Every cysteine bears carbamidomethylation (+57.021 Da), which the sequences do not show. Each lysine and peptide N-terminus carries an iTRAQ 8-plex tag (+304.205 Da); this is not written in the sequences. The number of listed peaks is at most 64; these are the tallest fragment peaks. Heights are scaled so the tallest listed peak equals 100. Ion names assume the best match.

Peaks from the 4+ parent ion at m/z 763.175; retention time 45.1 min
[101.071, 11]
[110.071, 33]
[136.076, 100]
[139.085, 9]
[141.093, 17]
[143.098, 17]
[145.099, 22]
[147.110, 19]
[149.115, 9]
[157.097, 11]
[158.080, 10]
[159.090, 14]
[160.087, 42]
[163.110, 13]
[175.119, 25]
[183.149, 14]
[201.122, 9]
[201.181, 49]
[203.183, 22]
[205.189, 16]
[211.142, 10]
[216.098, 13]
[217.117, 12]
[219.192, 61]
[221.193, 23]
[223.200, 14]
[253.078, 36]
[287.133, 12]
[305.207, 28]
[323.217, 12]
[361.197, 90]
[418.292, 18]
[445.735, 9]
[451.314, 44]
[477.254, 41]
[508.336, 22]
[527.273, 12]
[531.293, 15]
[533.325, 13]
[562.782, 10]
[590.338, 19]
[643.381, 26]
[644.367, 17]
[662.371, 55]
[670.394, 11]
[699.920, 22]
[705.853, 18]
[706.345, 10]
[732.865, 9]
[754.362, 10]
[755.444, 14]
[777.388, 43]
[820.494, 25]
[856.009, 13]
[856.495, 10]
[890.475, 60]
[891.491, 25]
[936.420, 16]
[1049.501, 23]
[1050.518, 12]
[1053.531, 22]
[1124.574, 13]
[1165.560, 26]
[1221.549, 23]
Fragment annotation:
y1	451.314
y2	508.336
y6^2	643.381
y7^2	699.920
y9^2	820.494
y10^2	856.009
b1	418.292
b2	533.325
b3	662.371
b4	777.388
b5	890.475
b6	1053.531
b7	1124.574
y8-17^2	755.444
b3-18	644.367
ASQ internal	287.133
imm. Q	101.071
imm. Y	136.076
Proposed peptides:
1) IDEDLYASQALQITEKDGK: almost certain
Modified residues: only the fixed ones; Formula: C113[13C]21H221N32[15N]3O44; Theoretical neutral mass: 3048.6747 Da; Intensity explained: 36%; Bonds covered: 13 of 18; Protein's organism: Penaeus vannamei; Order taken from the database: S8-Q9, L11-Q12, T14-D17

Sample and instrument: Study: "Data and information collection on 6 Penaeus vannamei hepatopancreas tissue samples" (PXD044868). Sample species: Penaeus vannamei. Conditions of this sample: material: hepatopancreas; treatment: white spot syndrome virus infection; time: 12 h post infection. Proteins were cut into peptides with trypsin. Acquisition was done on Q Exactive HF.